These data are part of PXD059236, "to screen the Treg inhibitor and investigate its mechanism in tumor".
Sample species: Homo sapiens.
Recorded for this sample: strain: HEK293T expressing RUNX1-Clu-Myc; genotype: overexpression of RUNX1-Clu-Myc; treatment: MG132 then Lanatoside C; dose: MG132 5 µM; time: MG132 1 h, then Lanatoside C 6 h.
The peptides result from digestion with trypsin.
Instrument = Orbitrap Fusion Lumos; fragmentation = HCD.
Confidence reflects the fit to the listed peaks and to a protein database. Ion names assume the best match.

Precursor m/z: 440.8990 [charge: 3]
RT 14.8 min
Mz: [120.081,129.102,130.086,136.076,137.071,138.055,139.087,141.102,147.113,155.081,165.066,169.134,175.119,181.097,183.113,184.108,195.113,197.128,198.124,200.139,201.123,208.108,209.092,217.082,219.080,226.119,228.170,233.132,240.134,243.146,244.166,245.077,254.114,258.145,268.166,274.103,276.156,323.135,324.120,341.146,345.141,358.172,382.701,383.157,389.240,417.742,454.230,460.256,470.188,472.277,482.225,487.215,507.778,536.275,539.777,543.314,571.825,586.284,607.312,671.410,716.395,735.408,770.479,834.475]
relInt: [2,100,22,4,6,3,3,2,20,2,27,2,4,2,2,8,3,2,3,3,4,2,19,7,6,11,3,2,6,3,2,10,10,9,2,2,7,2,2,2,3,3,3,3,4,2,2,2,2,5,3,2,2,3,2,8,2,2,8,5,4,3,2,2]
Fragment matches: 147.113 y1 +K | 276.156 y2 +E | 389.240 y3 +I | 536.275 y4 +M(+15.99) | 607.312 y5 +A | 735.408 y6 +K | 834.475 y7 +V | 417.742 y7++ | 539.777 y9++ +DE | 243.146 b2 +NK | 358.172 b3 +D | 487.215 b4 +E | 586.284 b5 +V | 129.102 y1-H2O | 130.086 y1-NH3 | 258.145 y2-H2O | 472.277 y4-CH4SO | 543.314 y5-CH4SO | 671.410 y6-CH4SO | 770.479 y7-CH4SO | 507.778 y9-CH4SO++ | 226.119 b2-NH3 | 341.146 b3-NH3 | 470.188 b4-NH3 | 460.256 int(KAM(+15.99)I)
Likeliest peptide: NKDEVKAM(+15.99)IEK
Estimated confidence: firm
Other candidates: none close
Modifications: oxidation on M8
Molecular formula: C55H97N15O20S
Share of listed intensity explained: 57%
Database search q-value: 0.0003
Precursor neutral mass: 1319.675 Da